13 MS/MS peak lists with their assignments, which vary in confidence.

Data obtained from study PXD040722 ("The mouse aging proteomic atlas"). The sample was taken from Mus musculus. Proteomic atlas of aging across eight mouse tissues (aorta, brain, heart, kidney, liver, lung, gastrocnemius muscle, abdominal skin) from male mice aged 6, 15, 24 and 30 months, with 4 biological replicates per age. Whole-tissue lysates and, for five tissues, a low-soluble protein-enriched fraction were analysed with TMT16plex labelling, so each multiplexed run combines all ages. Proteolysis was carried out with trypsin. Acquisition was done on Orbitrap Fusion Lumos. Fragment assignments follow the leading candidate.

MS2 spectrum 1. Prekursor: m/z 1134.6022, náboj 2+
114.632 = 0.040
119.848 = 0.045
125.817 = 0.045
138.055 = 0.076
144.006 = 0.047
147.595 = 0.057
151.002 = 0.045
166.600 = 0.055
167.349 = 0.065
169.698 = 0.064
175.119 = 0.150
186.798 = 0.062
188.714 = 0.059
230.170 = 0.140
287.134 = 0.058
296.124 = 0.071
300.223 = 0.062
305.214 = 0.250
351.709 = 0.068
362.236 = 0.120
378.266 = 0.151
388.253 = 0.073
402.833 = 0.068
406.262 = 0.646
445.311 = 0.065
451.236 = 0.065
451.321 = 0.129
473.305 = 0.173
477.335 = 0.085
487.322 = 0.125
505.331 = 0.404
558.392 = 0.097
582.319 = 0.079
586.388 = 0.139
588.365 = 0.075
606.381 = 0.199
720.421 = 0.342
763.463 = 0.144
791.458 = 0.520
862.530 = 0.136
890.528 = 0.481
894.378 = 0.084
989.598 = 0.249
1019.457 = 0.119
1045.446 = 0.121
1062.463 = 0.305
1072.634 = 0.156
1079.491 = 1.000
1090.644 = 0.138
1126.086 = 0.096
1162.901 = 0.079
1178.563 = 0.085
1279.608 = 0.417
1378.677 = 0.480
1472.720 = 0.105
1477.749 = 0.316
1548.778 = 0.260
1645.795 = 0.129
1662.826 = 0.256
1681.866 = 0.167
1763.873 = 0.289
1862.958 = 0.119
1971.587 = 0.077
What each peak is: 175.119 [y1 +R], 1079.491 [y9], 1178.563 [y10 +V], 1279.608 [y11 +T], 1378.677 [y12 +V], 1477.749 [y13 +V], 1548.778 [y14 +A], 1662.826 [y15 +N], 1763.873 [y16 +T], 1862.958 [y17 +V], 406.262 [b1 +[TMTpro]-T], 505.331 [b2 +V], 606.381 [b3 +T], 720.421 [b4 +N], 791.458 [b5 +A], 890.528 [b6 +V], 989.598 [b7 +V], 1090.644 [b8 +T], 894.378 [y7-NH3], 1062.463 [y9-NH3], 1645.795 [y15-NH3], 487.322 [b2-H2O], 588.365 [b3-H2O], 1072.634 [b8-H2O], 378.266 [a1], 477.335 [a2], 763.463 [a5], 862.530 [a6], 1126.086 [parent-NH3++], 287.134 [int. TNA], 305.214 [cleaved tag]
Matches: {"[TMTpro]-TVTNAVVTVPAYFND[Dehydrated]SQR": "55%", "[TMTpro]-TVTNAVVTVPAYFNDS[Dehydrated]QR": "30%", "another sequence or form": "15%"}
These differ only in where the modification sits.
Taxon: Mus musculus | Observed mass: 2267.190 Da

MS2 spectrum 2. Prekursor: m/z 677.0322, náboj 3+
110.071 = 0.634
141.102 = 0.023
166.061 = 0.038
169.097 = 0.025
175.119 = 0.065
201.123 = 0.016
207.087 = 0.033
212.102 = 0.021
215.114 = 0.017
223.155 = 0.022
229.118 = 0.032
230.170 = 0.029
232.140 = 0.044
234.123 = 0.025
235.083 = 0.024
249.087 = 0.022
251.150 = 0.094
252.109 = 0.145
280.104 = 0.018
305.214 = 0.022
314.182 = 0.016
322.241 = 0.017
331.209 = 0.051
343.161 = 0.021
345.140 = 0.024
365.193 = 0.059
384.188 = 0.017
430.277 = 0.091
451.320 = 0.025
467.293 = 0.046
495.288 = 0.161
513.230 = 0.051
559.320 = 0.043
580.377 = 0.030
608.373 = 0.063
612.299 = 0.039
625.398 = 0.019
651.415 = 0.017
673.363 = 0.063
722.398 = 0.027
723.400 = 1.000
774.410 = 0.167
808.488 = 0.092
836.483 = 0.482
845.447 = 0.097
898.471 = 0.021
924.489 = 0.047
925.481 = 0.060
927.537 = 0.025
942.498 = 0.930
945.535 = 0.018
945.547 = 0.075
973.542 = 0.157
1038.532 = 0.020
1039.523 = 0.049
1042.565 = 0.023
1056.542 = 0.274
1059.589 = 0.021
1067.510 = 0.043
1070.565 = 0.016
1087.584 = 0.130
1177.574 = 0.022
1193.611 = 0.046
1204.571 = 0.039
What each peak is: 175.119 [y1 +R], 232.140 [y2 +G], 331.209 [y3 +V], 430.277 [y4 +V], 559.320 [y5 +E], 673.363 [y6 +N], 774.410 [y7 +T], 845.447 [y8 +A], 942.498 [y9 +P], 1056.542 [y10 +N], 1193.611 [y11 +H], 495.288 [b1 +[TMTpro]-W[Trp->Kynurenin]], 608.373 [b2 +I], 723.400 [b3 +D], 836.483 [b4 +I], 973.542 [b5 +H], 1087.584 [b6 +N], 215.114 [y2-NH3], 314.182 [y3-NH3], 924.489 [y9-H2O], 925.481 [y9-NH3], 1038.532 [y10-H2O], 1039.523 [y10-NH3], 1070.565 [b6-NH3], 467.293 [a1], 580.377 [a2], 808.488 [a4], 945.547 [a5], 1059.589 [a6], 141.102 [int. PA-CO], 169.097 [int. PA], 201.123 [int. ID-CO], 212.102 [int. NP], 223.155 [int. IH-CO], 229.118 [int. ID], 251.150 [int. IH], 252.109 [int. HN], 343.161 [int. NEV], 345.140 [int. TNE], 365.193 [int. IHN], 384.188 [int. NPAT], 513.230 [int. PATNE], 612.299 [int. PATNEV], 110.071 [Imm-H], 305.214 [cleaved tag]
Matches: {"[TMTpro]-W[Trp->Kynurenin]IDIHNPATNEVVGR": "90%"}
Explained intensity: 92% | Taxon: Mus musculus | Observed mass: 2028.075 Da

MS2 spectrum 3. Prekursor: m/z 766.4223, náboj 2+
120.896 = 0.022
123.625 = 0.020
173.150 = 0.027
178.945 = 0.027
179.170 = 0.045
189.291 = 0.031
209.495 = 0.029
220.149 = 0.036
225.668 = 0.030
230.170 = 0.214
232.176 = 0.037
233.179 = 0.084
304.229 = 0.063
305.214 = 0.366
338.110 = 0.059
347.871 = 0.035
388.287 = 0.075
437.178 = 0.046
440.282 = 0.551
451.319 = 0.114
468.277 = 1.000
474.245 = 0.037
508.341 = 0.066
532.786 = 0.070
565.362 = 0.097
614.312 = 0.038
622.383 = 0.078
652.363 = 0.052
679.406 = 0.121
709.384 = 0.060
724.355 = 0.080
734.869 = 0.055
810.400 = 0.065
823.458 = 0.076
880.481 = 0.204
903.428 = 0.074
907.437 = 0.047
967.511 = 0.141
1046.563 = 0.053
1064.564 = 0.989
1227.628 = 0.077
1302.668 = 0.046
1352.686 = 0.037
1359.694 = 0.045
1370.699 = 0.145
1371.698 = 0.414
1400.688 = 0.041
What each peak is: 451.319 [y1 +K[TMTpro]], 508.341 [y2 +G], 565.362 [y3 +G], 622.383 [y4 +G], 679.406 [y5 +G], 823.458 [y7 +GS], 880.481 [y8 +G], 967.511 [y9 +S], 1064.564 [y10 +P], 532.786 [y10++], 468.277 [b1 +[TMTpro]-Y], 652.363 [b3 +PS], 709.384 [b4 +G], 1046.563 [y10-H2O], 440.282 [a1], 305.214 [cleaved tag]
Matches: {"[TMTpro]-YPSGGSGGGGK[TMTpro]": "99%"}
Explained intensity: 66% | Observed mass: 1530.830 Da | Specificity: one end was not made by the enzyme

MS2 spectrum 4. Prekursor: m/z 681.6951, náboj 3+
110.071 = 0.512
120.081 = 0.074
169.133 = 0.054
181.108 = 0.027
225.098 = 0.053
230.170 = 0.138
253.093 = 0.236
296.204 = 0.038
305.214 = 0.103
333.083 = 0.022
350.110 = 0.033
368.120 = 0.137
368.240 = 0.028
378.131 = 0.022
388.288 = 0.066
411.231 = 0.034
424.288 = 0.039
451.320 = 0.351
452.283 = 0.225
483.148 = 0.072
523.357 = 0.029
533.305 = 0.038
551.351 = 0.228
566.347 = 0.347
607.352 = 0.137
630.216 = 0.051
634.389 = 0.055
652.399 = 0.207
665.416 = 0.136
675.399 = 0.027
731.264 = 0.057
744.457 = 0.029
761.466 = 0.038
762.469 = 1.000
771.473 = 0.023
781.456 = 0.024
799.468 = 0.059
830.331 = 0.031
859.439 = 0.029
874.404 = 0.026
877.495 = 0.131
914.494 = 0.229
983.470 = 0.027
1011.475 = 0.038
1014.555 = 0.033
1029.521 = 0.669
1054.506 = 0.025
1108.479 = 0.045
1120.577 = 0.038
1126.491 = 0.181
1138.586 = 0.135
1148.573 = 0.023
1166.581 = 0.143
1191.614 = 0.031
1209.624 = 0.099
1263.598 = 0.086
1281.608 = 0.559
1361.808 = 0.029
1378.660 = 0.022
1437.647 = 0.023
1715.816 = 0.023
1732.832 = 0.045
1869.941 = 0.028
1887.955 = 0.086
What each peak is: 451.320 [y1 +K[TMTpro]], 566.347 [y2 +D], 665.416 [y3 +V], 762.469 [y4 +P], 877.495 [y5 +D], 1014.555 [y6 +H], 452.283 [b1 +[TMTpro]-F], 551.351 [b2 +V], 652.399 [b3 +T], 799.468 [b4 +F], 914.494 [b5 +D], 1029.521 [b6 +D], 1166.581 [b7 +H], 1281.608 [b8 +D], 1378.660 [b9 +P], 744.457 [y4-H2O], 634.389 [b3-H2O], 781.456 [b4-H2O], 1148.573 [b7-H2O], 1263.598 [b8-H2O], 424.288 [a1], 523.357 [a2], 771.473 [a4], 1138.586 [a7], 225.098 [int. DH-CO], 253.093 [int. DH], 368.120 [int. DDH], 378.131 [int. FDD], 483.148 [int. DDHD], 110.071 [Imm-H], 120.081 [Imm-F], 305.214 [cleaved tag]
Matches: {"[TMTpro]-FVTFDDHDPVDK[TMTpro]": "99%"}
Explained intensity: 79% | Taxon: Mus musculus | Observed mass: 2042.063 Da | Specificity: one end was not made by the enzyme

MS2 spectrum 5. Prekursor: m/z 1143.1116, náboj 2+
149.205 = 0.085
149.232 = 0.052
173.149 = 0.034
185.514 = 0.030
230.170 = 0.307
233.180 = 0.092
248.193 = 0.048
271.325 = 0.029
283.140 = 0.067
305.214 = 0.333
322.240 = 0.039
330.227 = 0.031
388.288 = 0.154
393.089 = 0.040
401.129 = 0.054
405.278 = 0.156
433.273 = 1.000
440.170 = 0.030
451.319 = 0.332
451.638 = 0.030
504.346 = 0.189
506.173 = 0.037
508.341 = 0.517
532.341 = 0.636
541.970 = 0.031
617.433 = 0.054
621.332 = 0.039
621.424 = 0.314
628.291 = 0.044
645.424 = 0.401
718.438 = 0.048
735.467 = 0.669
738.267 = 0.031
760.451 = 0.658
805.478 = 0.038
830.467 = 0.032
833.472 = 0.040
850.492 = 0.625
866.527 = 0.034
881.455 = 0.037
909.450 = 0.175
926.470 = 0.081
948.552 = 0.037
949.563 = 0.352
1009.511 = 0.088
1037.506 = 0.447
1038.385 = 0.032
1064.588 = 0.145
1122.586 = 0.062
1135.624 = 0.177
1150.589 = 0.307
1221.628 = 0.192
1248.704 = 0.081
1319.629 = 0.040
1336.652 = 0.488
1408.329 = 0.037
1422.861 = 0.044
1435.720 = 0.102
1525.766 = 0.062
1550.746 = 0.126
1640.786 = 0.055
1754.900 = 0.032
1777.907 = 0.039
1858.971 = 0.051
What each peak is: 451.319 [y1 +K[+304.2071]], 508.341 [y2 +G], 621.424 [y3 +L], 735.467 [y4 +N], 850.492 [y5 +N[+0.9840]], 949.563 [y6 +V], 1064.588 [y7 +D], 1135.624 [y8 +A], 1248.704 [y9 +L], 1525.766 [y11 +C[+45.9877]Q], 1640.786 [y12 +D], 433.273 [b1 +[+304.2071]-Q], 532.341 [b2 +V], 645.424 [b3 +I], 760.451 [b4 +D], 909.450 [b5 +C[+45.9877]], 1037.506 [b6 +Q], 1150.589 [b7 +L], 1221.628 [b8 +A], 1336.652 [b9 +D], 1435.720 [b10 +V], 1550.746 [b11 +N[+0.9840]], 718.438 [y4-NH3], 833.472 [y5-NH3], 1319.629 [b9-NH3], 405.278 [a1], 504.346 [a2], 617.433 [a3], 881.455 [a5], 1009.511 [a6], 393.089 [int. DC[+45.9877]Q], 506.173 [int. IDC[+45.9877]Q], 305.214 [cleaved tag]
Matches: {"[+304.2071]-QVIDC[+45.9877]QLADVN[+0.9840]NLGK[+304.2071]": "90%"}
Taxon: Mus musculus | Observed mass: 2284.209 Da

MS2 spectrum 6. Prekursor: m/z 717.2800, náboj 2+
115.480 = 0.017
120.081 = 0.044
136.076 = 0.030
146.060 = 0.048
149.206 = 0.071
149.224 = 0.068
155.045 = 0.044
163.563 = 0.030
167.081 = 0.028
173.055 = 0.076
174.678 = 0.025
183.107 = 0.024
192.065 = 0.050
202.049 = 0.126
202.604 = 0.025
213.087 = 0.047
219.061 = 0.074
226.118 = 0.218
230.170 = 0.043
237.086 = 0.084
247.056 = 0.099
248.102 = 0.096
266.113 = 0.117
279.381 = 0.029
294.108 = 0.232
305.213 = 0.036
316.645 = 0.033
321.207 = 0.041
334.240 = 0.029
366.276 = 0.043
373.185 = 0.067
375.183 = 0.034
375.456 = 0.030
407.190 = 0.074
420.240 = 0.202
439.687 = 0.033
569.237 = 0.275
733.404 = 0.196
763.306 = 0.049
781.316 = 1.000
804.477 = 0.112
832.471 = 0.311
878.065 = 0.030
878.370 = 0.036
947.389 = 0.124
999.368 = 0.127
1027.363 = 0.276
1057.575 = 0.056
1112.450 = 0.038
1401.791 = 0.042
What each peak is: 237.086 [y1 +W[+31.9898]], 294.108 [y2 +G], 407.190 [y3 +I], 420.240 [b1 +[+304.2071]-D], 569.237 [b2 +C[+45.9877]], 781.316 [b4 +PD], 878.370 [b5 +P], 1027.363 [b6 +C[+45.9877]], 763.306 [b4-H2O], 999.368 [a6], 213.087 [int. PD], 219.061 [int. C[+45.9877]P-CO], 247.056 [int. C[+45.9877]P], 305.213 [cleaved tag]
Matches: {"[+304.2071]-DC[+45.9877]PDPC[+45.9877]IGW[+31.9898]": "40%", "another sequence or form": "60%"}
Observed mass: 1432.545 Da

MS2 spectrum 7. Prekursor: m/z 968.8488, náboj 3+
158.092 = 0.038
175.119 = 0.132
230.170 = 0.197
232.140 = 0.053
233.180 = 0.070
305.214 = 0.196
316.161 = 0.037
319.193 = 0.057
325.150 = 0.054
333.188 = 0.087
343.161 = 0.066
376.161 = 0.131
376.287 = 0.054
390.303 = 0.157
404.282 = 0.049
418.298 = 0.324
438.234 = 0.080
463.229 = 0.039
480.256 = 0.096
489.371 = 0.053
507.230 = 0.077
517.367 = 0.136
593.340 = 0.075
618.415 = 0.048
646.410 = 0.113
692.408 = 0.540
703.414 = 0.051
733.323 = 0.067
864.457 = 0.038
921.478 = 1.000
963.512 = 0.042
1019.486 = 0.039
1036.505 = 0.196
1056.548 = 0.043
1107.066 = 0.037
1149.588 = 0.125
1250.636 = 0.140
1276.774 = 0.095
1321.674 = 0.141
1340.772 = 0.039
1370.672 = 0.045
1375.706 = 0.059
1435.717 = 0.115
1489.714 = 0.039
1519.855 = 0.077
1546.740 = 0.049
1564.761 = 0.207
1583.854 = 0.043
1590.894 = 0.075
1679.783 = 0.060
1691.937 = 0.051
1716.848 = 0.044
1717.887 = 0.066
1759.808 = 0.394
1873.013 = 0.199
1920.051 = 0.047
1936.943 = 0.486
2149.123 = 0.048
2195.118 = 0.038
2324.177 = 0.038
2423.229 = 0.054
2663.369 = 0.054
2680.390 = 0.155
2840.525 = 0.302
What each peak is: 175.119 [y1 +R], 232.140 [y2 +G], 333.188 [y3 +T], 480.256 [y4 +F], 593.340 [y5 +L], 692.408 [y6 +V], 864.457 [y8 +GD], 921.478 [y9 +G], 1036.505 [y10 +D], 1149.588 [y11 +L], 1250.636 [y12 +T], 1321.674 [y13 +A], 1435.717 [y14 +N], 1564.761 [y15 +E], 1679.783 [y16 +D], 1056.548 [y17++ +K[TMTpro]], 418.298 [b1 +[TMTpro]-I], 517.367 [b2 +V], 646.410 [b3 +E], 1340.772 [b6 +M[Oxidation]K[TMTpro]D], 1583.854 [b8 +EN], 1107.066 [b15++], 158.092 [y1-NH3], 316.161 [y3-NH3], 463.229 [y4-NH3], 1019.486 [y10-NH3], 1546.740 [y15-H2O], 2324.177 [y19-CH4SO], 2423.229 [y20-CH4SO], 1276.774 [b6-CH4SO], 1519.855 [b8-CH4SO], 1590.894 [b9-CH4SO], 1691.937 [b10-CH4SO], 1920.051 [b12-CH4SO], 2149.123 [b15-CH4SO], 2195.118 [b15-H2O], 390.303 [a1], 489.371 [a2], 618.415 [a3], 343.161 [int. LDGG], 305.214 [cleaved tag]
Matches: {"[TMTpro]-IVEM[Oxidation]K[TMTpro]DENATLDGGDVLFTGR": "99%"}
Explained intensity: 64% | Taxon: Mus musculus | Observed mass: 2903.525 Da | Specificity: one end was not made by the enzyme

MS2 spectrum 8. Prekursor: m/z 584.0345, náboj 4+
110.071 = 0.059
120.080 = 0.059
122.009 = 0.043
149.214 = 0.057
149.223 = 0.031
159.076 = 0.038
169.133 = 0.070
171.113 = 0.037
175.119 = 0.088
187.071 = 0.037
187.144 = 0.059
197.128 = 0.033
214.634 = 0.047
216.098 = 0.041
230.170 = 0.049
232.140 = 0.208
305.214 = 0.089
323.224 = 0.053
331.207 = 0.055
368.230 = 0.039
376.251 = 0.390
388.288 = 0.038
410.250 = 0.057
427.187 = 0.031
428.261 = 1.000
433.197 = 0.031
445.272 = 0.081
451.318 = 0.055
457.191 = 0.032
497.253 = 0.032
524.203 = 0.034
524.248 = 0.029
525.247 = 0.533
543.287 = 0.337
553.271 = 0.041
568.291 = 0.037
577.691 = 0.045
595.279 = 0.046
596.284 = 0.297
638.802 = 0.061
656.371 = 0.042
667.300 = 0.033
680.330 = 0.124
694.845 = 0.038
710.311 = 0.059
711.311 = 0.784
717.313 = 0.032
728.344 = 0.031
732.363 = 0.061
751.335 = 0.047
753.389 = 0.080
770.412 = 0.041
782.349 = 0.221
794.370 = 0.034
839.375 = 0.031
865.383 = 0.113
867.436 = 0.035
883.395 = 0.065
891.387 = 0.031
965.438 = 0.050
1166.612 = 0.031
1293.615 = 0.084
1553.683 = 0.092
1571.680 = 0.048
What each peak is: 175.119 [y1 +R], 232.140 [y2 +G], 331.207 [y3 +V], 428.261 [y4 +P], 214.634 [y4++], 680.330 [y6 +ID[+23.9581]], 794.370 [y7 +N], 376.251 [b1 +[+304.2071]-A], 525.247 [b2 +C[+45.9877]], 596.284 [b3 +A], 711.311 [b4 +D], 782.349 [b5 +A], 883.395 [b6 +T], 410.250 [y4-H2O], 891.387 [y8-NH3], 865.383 [b6-H2O], 497.253 [a2], 568.291 [a3], 159.076 [int. AD-CO], 169.133 [int. PV-CO], 187.071 [int. AD], 197.128 [int. PV], 216.098 [int. SQ], 305.214 [cleaved tag]
Matches: {"[TMTpro]-AC[Methylthio]ADATLSQITNNIDPVGR + an aluminium ion in place of three protons (+23.958 Da) (site open)": "40%", "another sequence or form": "60%"}
Observed mass: 2332.109 Da

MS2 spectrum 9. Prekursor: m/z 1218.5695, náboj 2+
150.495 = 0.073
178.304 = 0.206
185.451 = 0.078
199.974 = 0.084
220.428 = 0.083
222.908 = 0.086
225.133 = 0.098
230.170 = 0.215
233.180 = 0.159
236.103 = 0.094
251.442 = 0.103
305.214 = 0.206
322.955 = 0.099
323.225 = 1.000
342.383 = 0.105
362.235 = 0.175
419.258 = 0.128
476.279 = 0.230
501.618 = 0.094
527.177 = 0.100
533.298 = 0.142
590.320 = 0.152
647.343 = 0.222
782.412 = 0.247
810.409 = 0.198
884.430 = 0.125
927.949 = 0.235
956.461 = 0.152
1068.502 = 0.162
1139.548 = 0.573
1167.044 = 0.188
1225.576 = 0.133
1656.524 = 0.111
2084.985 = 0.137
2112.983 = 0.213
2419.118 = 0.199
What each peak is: 362.235 [b1 +[TMTpro]-G], 419.258 [b2 +G], 476.279 [b3 +G], 533.298 [b4 +G], 590.320 [b5 +G], 647.343 [b6 +G], 2084.985 [b24], 305.214 [cleaved tag]
Matches: {"[TMTpro]-GGGGGGGGTGSRGGGGGGGSSYVSSSR picked at isotope +3": "80%", "another sequence or form": "20%"}
Observed mass: 2435.124 Da (M+3 peak)

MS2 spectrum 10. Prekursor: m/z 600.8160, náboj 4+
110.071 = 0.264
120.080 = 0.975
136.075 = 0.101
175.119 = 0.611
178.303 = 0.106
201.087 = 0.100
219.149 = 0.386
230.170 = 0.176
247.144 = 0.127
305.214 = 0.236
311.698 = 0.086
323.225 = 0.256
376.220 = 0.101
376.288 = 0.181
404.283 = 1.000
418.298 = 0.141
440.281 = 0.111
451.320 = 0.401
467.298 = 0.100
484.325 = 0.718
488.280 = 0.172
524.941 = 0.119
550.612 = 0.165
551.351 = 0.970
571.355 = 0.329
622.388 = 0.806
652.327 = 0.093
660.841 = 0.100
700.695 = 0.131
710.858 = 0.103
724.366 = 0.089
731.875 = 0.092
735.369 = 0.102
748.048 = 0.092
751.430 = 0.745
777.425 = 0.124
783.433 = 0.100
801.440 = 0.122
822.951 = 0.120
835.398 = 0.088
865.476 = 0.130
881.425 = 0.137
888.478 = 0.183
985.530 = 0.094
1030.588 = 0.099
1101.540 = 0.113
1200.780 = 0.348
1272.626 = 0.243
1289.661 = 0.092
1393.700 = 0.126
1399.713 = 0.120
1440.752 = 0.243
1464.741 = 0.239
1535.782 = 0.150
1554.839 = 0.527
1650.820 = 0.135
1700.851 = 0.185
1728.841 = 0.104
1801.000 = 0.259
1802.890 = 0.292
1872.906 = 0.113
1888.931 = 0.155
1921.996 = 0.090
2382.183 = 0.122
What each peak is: none
Matches: not identified
Observed mass: 2399.235 Da

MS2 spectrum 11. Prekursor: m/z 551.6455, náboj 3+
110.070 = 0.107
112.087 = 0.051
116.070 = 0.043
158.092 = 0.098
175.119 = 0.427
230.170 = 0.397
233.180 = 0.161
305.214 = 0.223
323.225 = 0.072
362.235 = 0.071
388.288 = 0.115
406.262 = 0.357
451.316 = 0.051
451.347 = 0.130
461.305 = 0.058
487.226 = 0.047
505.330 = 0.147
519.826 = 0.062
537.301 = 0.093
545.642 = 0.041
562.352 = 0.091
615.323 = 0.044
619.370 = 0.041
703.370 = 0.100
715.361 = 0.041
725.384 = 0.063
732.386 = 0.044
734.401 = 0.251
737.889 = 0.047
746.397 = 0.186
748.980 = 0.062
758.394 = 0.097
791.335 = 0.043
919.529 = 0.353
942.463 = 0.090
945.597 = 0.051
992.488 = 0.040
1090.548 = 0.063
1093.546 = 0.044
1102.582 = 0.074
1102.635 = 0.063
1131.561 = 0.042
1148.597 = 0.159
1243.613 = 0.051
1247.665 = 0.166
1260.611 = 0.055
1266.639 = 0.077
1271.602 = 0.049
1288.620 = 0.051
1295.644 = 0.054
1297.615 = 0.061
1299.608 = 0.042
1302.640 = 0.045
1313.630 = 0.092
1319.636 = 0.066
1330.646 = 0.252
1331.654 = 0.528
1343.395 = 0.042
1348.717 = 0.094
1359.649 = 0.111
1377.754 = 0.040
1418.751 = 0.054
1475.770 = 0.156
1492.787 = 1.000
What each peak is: 175.119 [y1 +R], 487.226 [y5], 919.529 [y6 +K[TMTpro]], 1148.597 [y9 +GGD], 1247.665 [y10 +V], 406.262 [b1 +[TMTpro]-T], 505.330 [b2 +V], 562.352 [b3 +G], 619.370 [b4 +G], 734.401 [b5 +D], 1377.754 [b9], 158.092 [y1-NH3], 1131.561 [y9-NH3], 545.642 [parent-H2O+++], 112.087 [Imm-R-NH3], 305.214 [cleaved tag]
Matches: {"[TMTpro]-TVGGDK[TMTpro]N[Ammonia-loss]GGTR": "70%", "another sequence or form": "30%"}
Observed mass: 1651.915 Da

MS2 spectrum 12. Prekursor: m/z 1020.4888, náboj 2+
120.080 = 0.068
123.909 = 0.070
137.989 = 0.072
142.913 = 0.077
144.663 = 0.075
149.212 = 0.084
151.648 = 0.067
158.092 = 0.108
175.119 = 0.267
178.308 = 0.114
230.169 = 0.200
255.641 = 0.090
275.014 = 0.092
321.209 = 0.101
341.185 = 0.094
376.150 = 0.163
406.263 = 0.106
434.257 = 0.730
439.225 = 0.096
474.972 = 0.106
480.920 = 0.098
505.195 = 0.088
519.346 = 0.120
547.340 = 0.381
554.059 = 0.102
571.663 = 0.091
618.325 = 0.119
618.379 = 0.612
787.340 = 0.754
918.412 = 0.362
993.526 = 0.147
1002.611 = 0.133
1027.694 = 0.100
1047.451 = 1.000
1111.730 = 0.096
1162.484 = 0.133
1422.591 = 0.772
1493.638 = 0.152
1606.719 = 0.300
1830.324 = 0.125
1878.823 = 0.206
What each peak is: 175.119 [y1 +R], 439.225 [y3 +YT], 918.412 [y6 +NW[Dioxidation]F], 1047.451 [y7 +E], 1162.484 [y8 +D], 1422.591 [y10 +PY], 1493.638 [y11 +A], 1606.719 [y12 +L], 434.257 [b1 +[TMTpro]-E], 547.340 [b2 +L], 618.379 [b3 +A], 993.526 [b6 +PYD], 158.092 [y1-NH3], 787.340 [y5-NH3], 406.263 [a1], 519.346 [a2], 376.150 [int. PYD], 505.195 [int. PYDE], 120.080 [Imm-F]
Matches: {"[TMTpro]-ELAPYDENW[Dioxidation]FYTR": "85%", "another sequence or form": "15%"}
Explained intensity: 73% | Taxon: Mus musculus | Observed mass: 2038.963 Da

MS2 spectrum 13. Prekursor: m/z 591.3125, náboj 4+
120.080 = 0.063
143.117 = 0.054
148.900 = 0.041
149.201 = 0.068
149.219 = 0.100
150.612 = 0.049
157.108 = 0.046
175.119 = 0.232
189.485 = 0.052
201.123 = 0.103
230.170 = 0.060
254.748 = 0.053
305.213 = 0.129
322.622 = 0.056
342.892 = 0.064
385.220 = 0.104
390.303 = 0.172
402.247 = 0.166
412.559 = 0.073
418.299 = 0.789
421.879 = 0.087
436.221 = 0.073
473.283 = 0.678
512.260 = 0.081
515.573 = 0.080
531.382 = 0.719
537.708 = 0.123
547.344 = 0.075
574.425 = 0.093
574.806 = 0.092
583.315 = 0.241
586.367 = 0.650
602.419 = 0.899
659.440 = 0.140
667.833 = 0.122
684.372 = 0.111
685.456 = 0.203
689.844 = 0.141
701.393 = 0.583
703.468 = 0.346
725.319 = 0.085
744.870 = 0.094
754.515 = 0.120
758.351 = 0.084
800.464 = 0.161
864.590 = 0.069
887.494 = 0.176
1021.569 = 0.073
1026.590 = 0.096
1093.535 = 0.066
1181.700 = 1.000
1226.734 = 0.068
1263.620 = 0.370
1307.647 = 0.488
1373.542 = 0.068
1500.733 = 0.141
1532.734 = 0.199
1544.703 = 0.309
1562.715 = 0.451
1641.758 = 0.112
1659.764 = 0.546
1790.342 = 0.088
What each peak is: 175.119 [y1 +R], 402.247 [y3 +NI], 473.283 [y4 +A], 586.367 [y5 +I], 701.393 [y6 +D], 800.464 [y7 +V], 887.494 [y8 +S], 1562.715 [y14], 1659.764 [y15 +P], 418.299 [b1 +[TMTpro]-I], 531.382 [b2 +L], 602.419 [b3 +A], 703.468 [b4 +T], 1307.647 [b9], 157.108 [y1-H2O], 385.220 [y3-NH3], 684.372 [y6-NH3], 1544.703 [y14-H2O], 1641.758 [y15-H2O], 685.456 [b4-H2O], 390.303 [a1], 574.425 [a3], 305.213 [cleaved tag]
Matches: {"[TMTpro]-ILATPPQEDAPSVDIANIR plus a calcium ion in place of two protons (+37.947 Da), site not determined": "90%"}
Taxon: Mus musculus | Observed mass: 2361.221 Da